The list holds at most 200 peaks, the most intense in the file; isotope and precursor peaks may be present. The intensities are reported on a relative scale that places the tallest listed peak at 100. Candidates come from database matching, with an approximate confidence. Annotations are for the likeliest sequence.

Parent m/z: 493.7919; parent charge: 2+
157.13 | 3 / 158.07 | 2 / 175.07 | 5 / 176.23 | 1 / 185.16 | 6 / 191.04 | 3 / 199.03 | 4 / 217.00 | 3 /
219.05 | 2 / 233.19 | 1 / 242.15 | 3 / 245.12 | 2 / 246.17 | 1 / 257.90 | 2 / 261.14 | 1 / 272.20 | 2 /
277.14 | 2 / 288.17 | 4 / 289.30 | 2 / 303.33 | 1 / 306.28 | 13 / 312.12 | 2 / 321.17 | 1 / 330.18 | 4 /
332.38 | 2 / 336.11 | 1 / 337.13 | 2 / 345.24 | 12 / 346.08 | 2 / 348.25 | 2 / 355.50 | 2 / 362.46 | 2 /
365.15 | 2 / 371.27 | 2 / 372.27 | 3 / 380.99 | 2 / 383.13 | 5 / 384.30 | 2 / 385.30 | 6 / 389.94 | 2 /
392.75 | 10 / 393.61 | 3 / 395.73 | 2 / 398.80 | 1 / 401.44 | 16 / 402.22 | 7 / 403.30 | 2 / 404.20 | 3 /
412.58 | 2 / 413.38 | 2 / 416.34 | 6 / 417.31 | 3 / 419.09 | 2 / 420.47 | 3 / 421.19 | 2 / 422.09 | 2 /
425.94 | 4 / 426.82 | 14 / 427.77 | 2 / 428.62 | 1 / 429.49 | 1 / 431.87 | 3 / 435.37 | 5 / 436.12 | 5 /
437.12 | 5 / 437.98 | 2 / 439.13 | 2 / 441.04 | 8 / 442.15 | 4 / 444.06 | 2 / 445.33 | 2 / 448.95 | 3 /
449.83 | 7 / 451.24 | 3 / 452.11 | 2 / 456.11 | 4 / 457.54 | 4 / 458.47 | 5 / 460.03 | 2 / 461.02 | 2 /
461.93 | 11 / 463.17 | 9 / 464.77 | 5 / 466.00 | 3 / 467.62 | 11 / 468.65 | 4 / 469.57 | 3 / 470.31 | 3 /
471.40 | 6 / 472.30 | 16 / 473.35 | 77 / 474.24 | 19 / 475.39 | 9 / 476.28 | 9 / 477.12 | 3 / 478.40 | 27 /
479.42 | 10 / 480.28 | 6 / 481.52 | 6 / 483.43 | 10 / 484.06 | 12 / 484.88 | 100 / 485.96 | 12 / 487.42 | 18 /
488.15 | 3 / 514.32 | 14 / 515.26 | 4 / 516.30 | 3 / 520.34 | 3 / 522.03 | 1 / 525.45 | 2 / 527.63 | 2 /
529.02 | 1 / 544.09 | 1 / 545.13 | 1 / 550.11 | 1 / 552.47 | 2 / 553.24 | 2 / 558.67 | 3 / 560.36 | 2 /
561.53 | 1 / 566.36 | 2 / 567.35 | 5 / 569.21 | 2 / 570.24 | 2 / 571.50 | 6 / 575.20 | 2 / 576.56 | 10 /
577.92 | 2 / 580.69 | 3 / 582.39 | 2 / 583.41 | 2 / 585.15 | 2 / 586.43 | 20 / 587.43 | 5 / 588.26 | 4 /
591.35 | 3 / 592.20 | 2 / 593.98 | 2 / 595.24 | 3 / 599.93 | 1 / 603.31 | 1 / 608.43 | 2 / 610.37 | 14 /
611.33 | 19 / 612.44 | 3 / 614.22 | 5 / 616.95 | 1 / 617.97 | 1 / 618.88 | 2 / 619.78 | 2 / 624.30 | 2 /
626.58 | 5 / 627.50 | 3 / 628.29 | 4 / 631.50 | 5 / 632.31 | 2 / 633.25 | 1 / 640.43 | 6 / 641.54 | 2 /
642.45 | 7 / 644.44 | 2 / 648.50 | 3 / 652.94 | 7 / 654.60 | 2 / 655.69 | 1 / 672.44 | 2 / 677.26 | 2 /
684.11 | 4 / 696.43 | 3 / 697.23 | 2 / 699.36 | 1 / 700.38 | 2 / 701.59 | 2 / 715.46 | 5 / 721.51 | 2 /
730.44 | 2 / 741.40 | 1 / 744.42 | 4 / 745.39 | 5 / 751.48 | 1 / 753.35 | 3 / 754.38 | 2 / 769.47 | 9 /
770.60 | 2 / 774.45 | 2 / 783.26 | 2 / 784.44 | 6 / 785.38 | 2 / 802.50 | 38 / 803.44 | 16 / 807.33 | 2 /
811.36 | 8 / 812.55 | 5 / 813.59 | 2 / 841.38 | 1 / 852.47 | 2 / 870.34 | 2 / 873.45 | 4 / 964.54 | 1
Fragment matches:
- 175.07: y1+
- 288.17: y2+
- 345.24: y3+
- 416.34: y4+
- 473.35: y5+
- 586.43: y6+
- 715.46: y7+
- 802.50: y8+
- 185.16: b2+
- 514.32: b5+
- 642.45: b7+
- 392.75: y8-H2O++
- 484.88: p-H2O++
- 474.24: y5+ 13C
- 515.26: b5+ 13C
- 587.43: y6+ 13C
- 803.44: y8+ 13C
Putative IDs:
- LASELGAGLR: 99%
Share of listed intensity explained: 33%
Measured neutral mass: 985.569 Da
Order not fixed by the main ion series: L1-A2

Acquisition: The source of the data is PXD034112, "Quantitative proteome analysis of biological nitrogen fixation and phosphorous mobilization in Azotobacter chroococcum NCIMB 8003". The peptides result from digestion with trypsin. Data were collected with CID fragmentation on Orbitrap Fusion. Fragment tolerance: 0.5 m/z.